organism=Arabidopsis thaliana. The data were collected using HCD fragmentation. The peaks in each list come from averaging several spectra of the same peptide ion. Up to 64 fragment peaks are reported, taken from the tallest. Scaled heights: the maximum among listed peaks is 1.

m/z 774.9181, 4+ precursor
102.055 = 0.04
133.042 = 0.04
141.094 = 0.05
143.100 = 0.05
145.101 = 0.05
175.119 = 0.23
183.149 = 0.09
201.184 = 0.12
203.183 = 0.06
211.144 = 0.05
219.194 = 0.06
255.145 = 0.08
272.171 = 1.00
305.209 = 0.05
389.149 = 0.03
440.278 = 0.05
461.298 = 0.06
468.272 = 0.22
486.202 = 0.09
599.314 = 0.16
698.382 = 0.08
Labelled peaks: {"y1 +R": 175.119, "y2 +P": 272.171, "b1 +(itraq8)-Y": 468.272, "b2 +M": 599.314, "b3 +V": 698.382, "y2-NH3": 255.145, "a1": 440.278, "PL-CO internal": 183.149, "PL internal": 211.144, "LC(cam)D internal": 389.149, "PLC(cam)D internal": 486.202, "imm. E": 102.055, "imm. C(cam)": 133.042, "tag ion": 305.209}
Peptide call: (itraq8)-YMVEQGVVK(itraq8)PLC(cam)DLLVC(cam)PDPR (prob. 90%)
Modified residues: an iTRAQ 8-plex tag on the N-terminus, an iTRAQ 8-plex tag on K9, carbamidomethylation on C12 and carbamidomethylation on C17 | Formula: C123[13C]14H226N34[15N]2O38S3 | Calculated mass: 3095.6431 Da | Share of listed intensity explained: 83% | Protein match: Importin subunit alpha-2 (IMPA2, F4JL11) | Location: 412-432 | Residues whose order the peaks leave open: E4-D19